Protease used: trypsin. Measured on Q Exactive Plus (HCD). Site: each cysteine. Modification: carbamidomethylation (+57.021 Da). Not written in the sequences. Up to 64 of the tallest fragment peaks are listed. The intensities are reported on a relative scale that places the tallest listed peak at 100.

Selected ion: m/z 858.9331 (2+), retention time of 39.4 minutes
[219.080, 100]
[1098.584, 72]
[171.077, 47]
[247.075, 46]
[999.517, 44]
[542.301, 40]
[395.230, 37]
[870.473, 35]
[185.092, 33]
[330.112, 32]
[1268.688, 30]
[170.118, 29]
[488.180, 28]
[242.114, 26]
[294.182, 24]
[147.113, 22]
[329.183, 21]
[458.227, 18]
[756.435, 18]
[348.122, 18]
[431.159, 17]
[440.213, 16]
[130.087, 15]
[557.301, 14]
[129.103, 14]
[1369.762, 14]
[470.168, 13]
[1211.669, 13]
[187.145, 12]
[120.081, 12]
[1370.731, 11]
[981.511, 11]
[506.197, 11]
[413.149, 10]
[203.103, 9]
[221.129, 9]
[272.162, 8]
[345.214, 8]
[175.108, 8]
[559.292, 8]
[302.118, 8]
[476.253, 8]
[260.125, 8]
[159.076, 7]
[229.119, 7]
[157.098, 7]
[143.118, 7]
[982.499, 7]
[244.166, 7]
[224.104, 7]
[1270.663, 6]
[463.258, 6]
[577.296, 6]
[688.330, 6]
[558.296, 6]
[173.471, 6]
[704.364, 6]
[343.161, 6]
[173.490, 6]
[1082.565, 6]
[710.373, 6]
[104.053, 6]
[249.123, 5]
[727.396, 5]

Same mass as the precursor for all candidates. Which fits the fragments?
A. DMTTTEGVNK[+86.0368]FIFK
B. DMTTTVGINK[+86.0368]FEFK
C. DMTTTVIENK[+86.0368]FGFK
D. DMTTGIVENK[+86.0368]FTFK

The answer is D.

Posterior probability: 90%
Annotation:
104.053  imm M
120.081  imm F
129.103  y(1)-H2O+
130.087  y(1)-NH3+
147.113  y(1)+
159.076  int. TG
175.108  int. TT-CO
185.092  int. TT-H2O
203.103  int. TT
219.080  a(2)+
221.129  int. FT-CO
229.119  int. VE
242.114  int. TTG-H2O
247.075  b(2)+
249.123  int. FT
260.125  int. TTG
272.162  int. TGI
294.182  y(2)+
329.183  int. NK[+86.0368]
330.112  b(3)-H2O+
343.161  int. VEN
348.122  b(3)+
395.230  y(3)+
431.159  b(4)-H2O+
440.213  int. ENK[+86.0368]-H2O
458.227  int. ENK[+86.0368]
463.258  int. K[+86.0368]FT
476.253  int. NK[+86.0368]F
488.180  b(5)-H2O+
506.197  b(5)+
542.301  y(4)+
577.296  int. NK[+86.0368]FT
756.435  y(5)+
870.473  y(6)+
981.511  y(7)-H2O+
982.499  y(7)-NH3+
999.517  y(7)+
1098.584  y(8)+
1211.669  y(9)+
1268.688  y(10)+